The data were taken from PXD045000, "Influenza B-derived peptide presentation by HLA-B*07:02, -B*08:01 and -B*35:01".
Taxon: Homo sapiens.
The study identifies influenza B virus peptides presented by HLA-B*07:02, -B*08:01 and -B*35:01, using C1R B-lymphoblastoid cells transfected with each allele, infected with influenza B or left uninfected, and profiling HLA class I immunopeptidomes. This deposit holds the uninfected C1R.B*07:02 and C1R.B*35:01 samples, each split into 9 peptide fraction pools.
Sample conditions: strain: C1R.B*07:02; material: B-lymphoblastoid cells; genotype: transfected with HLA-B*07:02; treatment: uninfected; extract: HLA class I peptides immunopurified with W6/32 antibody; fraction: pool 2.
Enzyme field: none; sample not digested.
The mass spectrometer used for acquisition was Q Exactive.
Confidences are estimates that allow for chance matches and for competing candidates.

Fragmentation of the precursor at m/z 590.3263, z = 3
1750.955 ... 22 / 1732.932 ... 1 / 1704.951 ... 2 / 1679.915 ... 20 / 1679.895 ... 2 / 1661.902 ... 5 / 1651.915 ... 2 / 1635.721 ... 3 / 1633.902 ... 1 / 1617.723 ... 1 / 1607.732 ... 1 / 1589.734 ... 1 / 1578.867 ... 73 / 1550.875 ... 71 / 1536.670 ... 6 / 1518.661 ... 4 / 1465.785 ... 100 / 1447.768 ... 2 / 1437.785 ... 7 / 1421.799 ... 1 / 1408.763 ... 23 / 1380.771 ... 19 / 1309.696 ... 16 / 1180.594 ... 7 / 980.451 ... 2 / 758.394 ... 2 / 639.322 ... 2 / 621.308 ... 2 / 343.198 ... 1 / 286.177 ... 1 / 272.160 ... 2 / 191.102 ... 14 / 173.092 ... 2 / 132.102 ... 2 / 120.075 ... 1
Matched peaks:
191.102 → y2
1309.696 → b14
1408.763 → b15
1465.785 → b16
1578.867 → b17
1679.915 → b18
173.092 → y2-18
286.177 → y3-18
343.198 → y4-18
1447.768 → b16-18
1661.902 → b18-18
1380.771 → a15
1437.785 → a16
1550.875 → a17
1651.915 → a18
272.160 → internal GLT
Possible identities:
1. APRAIPTTGRGSSGVGLTA	90%
Elemental formula: C74H129N25O25
Calculated mass: 1767.9591 Da
Bond coverage: 5 of 18
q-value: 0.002
Taxon: Homo sapiens
Neutral mass: 1767.957 Da